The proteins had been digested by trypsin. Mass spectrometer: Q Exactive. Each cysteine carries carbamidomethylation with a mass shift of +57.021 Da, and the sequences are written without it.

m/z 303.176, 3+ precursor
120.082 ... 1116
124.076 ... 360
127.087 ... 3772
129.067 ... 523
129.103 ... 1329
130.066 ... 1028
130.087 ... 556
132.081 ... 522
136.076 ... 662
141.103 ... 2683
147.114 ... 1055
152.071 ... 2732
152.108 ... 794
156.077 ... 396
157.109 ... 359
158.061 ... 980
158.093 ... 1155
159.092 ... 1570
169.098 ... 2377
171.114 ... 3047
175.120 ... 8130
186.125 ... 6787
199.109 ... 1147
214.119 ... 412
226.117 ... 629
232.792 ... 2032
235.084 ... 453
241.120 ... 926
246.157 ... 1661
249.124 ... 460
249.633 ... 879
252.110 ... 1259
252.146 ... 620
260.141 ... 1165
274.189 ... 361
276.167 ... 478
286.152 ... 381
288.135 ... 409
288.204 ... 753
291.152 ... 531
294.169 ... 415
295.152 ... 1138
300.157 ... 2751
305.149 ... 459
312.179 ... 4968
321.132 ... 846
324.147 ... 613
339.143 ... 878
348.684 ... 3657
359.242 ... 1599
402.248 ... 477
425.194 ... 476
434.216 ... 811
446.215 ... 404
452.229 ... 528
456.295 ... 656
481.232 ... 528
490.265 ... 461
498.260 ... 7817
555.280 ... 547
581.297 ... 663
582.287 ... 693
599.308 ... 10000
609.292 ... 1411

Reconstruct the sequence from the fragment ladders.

With a charge of 3+, the precursor at m/z 303.176 amounts to 906.506 Da as a neutral molecule.

From the C-terminus, the y series, with water plus one proton (19.018) as its origin:
y1 175.120: +156.102 = R
y2 246.157: +71.037 = A
y3 359.242: +113.085 = L/I
y4 456.295: +97.053 = P
Taking the last y ion from MH+ leaves 451.22 = a stretch of undetermined residues

b ladder, read from the N-terminal end, beginning with a proton (1.007):
b2 252.110: +251.103 = tentatively H + N, order unknown
b3 339.143: +87.033 = S
b4 452.229: +113.086 = L/I

Putting the steps together: <251.103>SLPLAR. This is not a full sequence. Each L may be isoleucine.

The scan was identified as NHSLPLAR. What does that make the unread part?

NH weighs 251.102, for the gap of 251.103.
The peptide's calculated mass is 906.504 Da.

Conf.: 0.99
Peak assignments: 175.120 -> y1, 246.157 -> y2, 359.242 -> y3, 252.110 -> b2, 158.093 -> y1-NH3, 339.143 -> b3, 321.132 -> b3-H2O, 434.216 -> b4-H2O, 456.295 -> y4, 452.229 -> b4, 235.084 -> b2-NH3, 157.109 -> y1-H2O